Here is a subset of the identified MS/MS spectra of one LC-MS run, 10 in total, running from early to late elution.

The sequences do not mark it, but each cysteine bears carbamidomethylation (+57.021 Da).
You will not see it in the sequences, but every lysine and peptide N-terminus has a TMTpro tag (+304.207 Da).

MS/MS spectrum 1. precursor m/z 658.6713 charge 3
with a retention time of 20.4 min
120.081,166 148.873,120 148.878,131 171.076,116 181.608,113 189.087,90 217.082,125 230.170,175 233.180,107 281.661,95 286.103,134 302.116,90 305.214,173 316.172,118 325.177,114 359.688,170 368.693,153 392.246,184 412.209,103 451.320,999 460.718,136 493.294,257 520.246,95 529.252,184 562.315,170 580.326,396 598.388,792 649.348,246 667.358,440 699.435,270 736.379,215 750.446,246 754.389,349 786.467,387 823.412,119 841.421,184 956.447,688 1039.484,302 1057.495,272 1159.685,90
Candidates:
- STSSSSDTMSTFK, 99%
Bond coverage: 12 of 12 | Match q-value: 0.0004 | Precursor neutral mass: 1972.992 Da
Assigned peaks: 451.320 is y1; 598.388 is y2; 699.435 is y3; 786.467 is y4; 392.246 is b1; 493.294 is b2; 580.326 is b3; 667.358 is b4; 754.389 is b5; 841.421 is b6; 956.447 is b7; 1057.495 is b8; 562.315 is b3-H2O; 649.348 is b4-H2O; 736.379 is b5-H2O; 823.412 is b6-H2O; 1039.484 is b8-H2O; 171.076 is internal TS-H2O; 189.087 is internal TS; 217.082 is internal DT; 120.081 is immonium F; 305.214 is whole tag

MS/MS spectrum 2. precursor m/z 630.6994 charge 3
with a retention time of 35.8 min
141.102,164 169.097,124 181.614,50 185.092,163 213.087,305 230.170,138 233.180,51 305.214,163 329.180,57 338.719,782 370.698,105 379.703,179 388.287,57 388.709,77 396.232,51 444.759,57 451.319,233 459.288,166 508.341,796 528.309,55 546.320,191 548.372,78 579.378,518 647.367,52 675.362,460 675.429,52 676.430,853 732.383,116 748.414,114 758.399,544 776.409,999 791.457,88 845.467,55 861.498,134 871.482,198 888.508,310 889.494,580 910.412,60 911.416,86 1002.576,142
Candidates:
- PGSETIIPDPAGK, 99%
Bond coverage: 11 of 12 | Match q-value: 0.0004 | Precursor neutral mass: 1889.076 Da
Assigned peaks: 451.319 is y1; 508.341 is y2; 579.378 is y3; 676.430 is y4; 338.719 is y4²⁺; 791.457 is y5; 396.232 is y5²⁺; 888.508 is y6; 444.759 is y6²⁺; 459.288 is b2; 546.320 is b3; 675.362 is b4; 776.409 is b5; 889.494 is b6; 1002.576 is b7; 528.309 is b3-H2O; 758.399 is b5-H2O; 871.482 is b6-H2O; 647.367 is a4; 748.414 is a5; 861.498 is a6; 141.102 is internal PA-CO; 169.097 is internal PA; 185.092 is internal PD-CO; 213.087 is internal PD; 305.214 is whole tag

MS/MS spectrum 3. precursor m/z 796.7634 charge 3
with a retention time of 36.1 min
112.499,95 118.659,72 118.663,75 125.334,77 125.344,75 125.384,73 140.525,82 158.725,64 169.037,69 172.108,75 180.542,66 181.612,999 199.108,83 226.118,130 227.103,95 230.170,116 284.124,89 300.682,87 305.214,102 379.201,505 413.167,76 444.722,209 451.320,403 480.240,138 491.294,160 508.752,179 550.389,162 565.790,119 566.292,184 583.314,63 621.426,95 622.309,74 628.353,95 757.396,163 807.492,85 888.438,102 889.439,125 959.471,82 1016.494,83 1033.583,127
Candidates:
- WHEMAGPQLPEGEAVK as its M+1 isotope, 99%
Bond coverage: 11 of 15 | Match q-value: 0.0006 | Precursor neutral mass: 2387.268 Da (M+1 peak)
Assigned peaks: 451.320 is y1; 550.389 is y2; 621.426 is y3; 807.492 is y5; 1033.583 is y7; 491.294 is b1; 628.353 is b2; 757.396 is b3; 379.201 is b3²⁺; 888.438 is b4; 444.722 is b4²⁺; 959.471 is b5; 480.240 is b5²⁺; 1016.494 is b6; 508.752 is b6²⁺; 199.108 is internal PE-CO; 226.118 is internal PQ; 227.103 is internal PE; 284.124 is internal PEG; 413.167 is internal PEGE; 305.214 is whole tag; 889.439 is b4 iso1

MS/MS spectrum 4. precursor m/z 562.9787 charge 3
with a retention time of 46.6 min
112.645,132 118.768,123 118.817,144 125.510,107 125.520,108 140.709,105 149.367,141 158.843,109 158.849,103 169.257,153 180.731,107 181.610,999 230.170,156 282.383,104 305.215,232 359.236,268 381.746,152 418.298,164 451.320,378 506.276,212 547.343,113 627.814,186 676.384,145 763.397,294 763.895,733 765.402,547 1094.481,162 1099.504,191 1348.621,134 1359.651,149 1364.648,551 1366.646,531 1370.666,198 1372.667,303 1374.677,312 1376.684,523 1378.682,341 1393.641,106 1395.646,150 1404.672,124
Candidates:
- IEEFVYEK with a sodium ion in place of a proton (+21.982 Da) (unlocalised), 90%
Precursor neutral mass: 1685.914 Da
Assigned peaks: 451.320 is y1; 765.402 is y3; 506.276 is y5²⁺; 418.298 is b1; 547.343 is b2; 676.384 is b3; 305.215 is whole tag

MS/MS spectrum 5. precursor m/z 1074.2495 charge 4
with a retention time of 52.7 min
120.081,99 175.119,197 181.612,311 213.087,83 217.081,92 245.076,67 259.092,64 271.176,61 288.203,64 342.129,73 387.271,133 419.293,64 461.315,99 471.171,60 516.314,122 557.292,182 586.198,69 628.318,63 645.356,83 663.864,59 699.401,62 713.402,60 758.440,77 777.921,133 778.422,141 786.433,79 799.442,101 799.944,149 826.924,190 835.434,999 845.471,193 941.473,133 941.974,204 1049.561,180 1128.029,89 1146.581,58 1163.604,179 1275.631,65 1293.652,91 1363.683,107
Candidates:
- RPWRPEEAVEDPDEEDEDNTSEAENGFSLEEVLR as its M+1 isotope, 98%
Bond coverage: 17 of 33 | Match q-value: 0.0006 | Precursor neutral mass: 4292.969 Da (M+1 peak)
Assigned peaks: 175.119 is y1; 288.203 is y2; 387.271 is y3; 516.314 is y4; 645.356 is y5; 758.440 is y6; 845.471 is y7; 1049.561 is y9; 1163.604 is y10; 1363.683 is y12; 461.315 is b1; 663.864 is b8²⁺; 713.402 is b9²⁺; 777.921 is b10²⁺; 835.434 is b11²⁺; 557.292 is b11³⁺; 941.473 is b13²⁺; 1128.029 is b16²⁺; 271.176 is y2-NH3; 1146.581 is y10-NH3; 1275.631 is y11-NH3; 826.924 is b11-NH3²⁺; 213.087 is internal DP; 217.081 is internal SE; 245.076 is internal ED; 259.092 is internal EE; 342.129 is internal EDP; 471.171 is internal PDEE; 586.198 is internal PDEED; 120.081 is immonium F; 778.422 is b10²⁺ iso1; 941.974 is b13²⁺ iso1

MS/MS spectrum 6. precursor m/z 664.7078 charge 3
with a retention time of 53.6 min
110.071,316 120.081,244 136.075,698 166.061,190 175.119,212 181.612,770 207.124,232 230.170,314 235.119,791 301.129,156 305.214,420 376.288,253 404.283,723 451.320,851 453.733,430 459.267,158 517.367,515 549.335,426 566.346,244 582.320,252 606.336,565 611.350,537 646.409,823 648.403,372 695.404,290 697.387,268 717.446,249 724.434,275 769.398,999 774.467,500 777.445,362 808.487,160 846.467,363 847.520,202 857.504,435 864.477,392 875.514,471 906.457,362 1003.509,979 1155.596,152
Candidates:
- VLEAGTLPHYFLNGR as its M+1 isotope, 99%
Bond coverage: 12 of 14 | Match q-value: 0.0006 | Precursor neutral mass: 1991.102 Da (M+1 peak)
Assigned peaks: 175.119 is y1; 459.267 is y4; 606.336 is y5; 769.398 is y6; 906.457 is y7; 453.733 is y7²⁺; 1003.509 is y8; 404.283 is b1; 517.367 is b2; 646.409 is b3; 717.446 is b4; 774.467 is b5; 875.514 is b6; 857.504 is b6-H2O; 376.288 is a1; 847.520 is a6; 207.124 is internal PH-CO; 235.119 is internal PH; 301.129 is internal HY; 110.071 is immonium H; 120.081 is immonium F; 136.075 is immonium Y; 305.214 is whole tag

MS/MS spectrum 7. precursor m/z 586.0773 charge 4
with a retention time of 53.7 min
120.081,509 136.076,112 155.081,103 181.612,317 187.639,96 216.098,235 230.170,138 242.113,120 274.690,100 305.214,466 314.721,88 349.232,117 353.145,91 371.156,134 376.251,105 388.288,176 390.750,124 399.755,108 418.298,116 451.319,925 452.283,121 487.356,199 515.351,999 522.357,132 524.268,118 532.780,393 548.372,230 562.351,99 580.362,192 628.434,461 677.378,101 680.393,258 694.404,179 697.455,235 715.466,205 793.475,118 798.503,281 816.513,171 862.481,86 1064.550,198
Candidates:
- PLLSTFSQVPGSENEK, 99%
Bond coverage: 8 of 15 | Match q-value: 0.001 | Precursor neutral mass: 2340.280 Da
Assigned peaks: 451.319 is y1; 580.362 is y2; 694.404 is y3; 1064.550 is y7; 532.780 is y7²⁺; 515.351 is b2; 628.434 is b3; 715.466 is b4; 816.513 is b5; 562.351 is y2-H2O; 677.378 is y3-NH3; 524.268 is y7-NH3²⁺; 697.455 is b4-H2O; 798.503 is b5-H2O; 487.356 is a2; 155.081 is internal PG; 216.098 is internal SQ; 242.113 is internal PGS; 371.156 is internal PGSE; 120.081 is immonium F; 305.214 is whole tag

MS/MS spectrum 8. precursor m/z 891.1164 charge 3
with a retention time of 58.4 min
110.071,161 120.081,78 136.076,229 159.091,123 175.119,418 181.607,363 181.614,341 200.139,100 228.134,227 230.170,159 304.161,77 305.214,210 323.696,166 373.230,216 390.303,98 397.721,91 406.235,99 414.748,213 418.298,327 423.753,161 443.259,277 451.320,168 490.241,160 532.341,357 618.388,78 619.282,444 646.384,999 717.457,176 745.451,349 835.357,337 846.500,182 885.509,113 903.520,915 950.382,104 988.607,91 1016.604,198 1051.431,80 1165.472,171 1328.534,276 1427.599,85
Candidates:
- LNNVTGIVQVYNTDTDEWER as its M+1 isotope, 99%
Bond coverage: 17 of 19 | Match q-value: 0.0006 | Precursor neutral mass: 2670.327 Da (M+1 peak)
Assigned peaks: 175.119 is y1; 304.161 is y2; 490.241 is y3; 619.282 is y4; 835.357 is y6; 950.382 is y7; 1051.431 is y8; 1165.472 is y9; 1328.534 is y10; 1427.599 is y11; 418.298 is b1; 532.341 is b2; 646.384 is b3; 745.451 is b4; 846.500 is b5; 903.520 is b6; 1016.604 is b7; 885.509 is b6-H2O; 390.303 is a1; 618.388 is a3; 717.457 is a4; 988.607 is a7; 200.139 is internal VQ-CO; 228.134 is internal VQ; 136.076 is immonium Y; 159.091 is immonium W; 305.214 is whole tag

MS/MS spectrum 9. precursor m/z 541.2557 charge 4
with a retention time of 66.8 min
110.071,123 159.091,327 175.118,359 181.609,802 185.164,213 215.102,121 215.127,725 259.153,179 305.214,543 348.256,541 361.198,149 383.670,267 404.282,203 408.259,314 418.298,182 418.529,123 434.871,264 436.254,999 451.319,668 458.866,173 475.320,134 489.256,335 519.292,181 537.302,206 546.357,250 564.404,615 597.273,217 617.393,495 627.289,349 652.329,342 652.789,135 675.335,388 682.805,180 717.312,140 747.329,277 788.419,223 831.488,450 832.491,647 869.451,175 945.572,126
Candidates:
- MTDQEAIQDLWQWR, carrying a calcium ion in place of two protons (+37.947 Da) at an undetermined site, 90%
Precursor neutral mass: 2160.994 Da
Assigned peaks: 175.118 is y1; 361.198 is y2; 489.256 is y3; 675.335 is y4; 788.419 is y5; 627.289 is y9²⁺; 436.254 is b1; 537.302 is b2; 652.329 is b3; 682.805 is y10-H2O²⁺; 747.329 is y11-NH3²⁺; 519.292 is b2-H2O; 408.259 is a1; 159.091 is immonium W; 305.214 is whole tag

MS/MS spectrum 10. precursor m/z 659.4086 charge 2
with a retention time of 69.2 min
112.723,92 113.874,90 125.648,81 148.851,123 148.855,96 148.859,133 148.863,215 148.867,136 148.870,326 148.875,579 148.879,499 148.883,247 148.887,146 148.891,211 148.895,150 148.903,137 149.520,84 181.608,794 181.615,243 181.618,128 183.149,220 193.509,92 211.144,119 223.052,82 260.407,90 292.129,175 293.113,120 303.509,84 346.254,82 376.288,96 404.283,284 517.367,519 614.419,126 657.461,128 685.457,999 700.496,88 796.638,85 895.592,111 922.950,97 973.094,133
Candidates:
- VLPAPILQY, 98%
Bond coverage: 5 of 8 | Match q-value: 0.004 | Precursor neutral mass: 1316.803 Da
Assigned peaks: 404.283 is b1; 517.367 is b2; 614.419 is b3; 685.457 is b4; 895.592 is b6; 292.129 is y2-H2O; 293.113 is y2-NH3; 376.288 is a1; 657.461 is a4

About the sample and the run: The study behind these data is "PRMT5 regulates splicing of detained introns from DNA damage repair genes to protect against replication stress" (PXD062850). The analysed material came from Homo sapiens. Urea lysis, reduction and alkylation, chloroform-methanol precipitation, LysC/trypsin digestion, TMT labelling, basic pH reversed-phase fractionation (96 concatenated to 24, 12 analysed), LC-MS/MS on Orbitrap Eclipse. Experimental condition: material: Merkel cell carcinoma cells. Peptides were produced with trypsin as the protease. The instrument was Orbitrap Eclipse, and the fragmentation method was HCD.